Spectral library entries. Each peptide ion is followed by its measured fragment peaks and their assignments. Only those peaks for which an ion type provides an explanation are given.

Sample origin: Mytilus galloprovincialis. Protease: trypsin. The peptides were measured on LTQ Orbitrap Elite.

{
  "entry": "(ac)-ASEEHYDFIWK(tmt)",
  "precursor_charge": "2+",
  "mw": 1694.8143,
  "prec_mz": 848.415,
  "data": [[102.054, 105, "imm E"], [110.071, 1000, "imm H"], [120.081, 106, "imm F"], [136.075, 73, "imm Y"], [159.091, 51, "imm W"], [183.076, 47, "b2-H2O"], [201.086, 126, "b2"], [230.170, 300, "whole tag"], [312.119, 202, "b3-H2O"], [330.129, 68, "b3"], [346.123, 56, "internal SEE"], [376.275, 243, "y1"], [416.155, 58, "internal HYD"], [426.165, 38, "internal YDF"], [483.182, 32, "internal SEEH"], [562.354, 377, "y2"], [563.224, 61, "internal HYDF"], [568.234, 67, "a5"], [578.218, 32, "b5-H2O"], [596.231, 114, "b5"], [675.434, 106, "y3"], [822.505, 99, "y4"], [874.317, 146, "b7"], [937.535, 98, "y5"], [1100.585, 66, "y6"]]
}
Estimated probability: 99%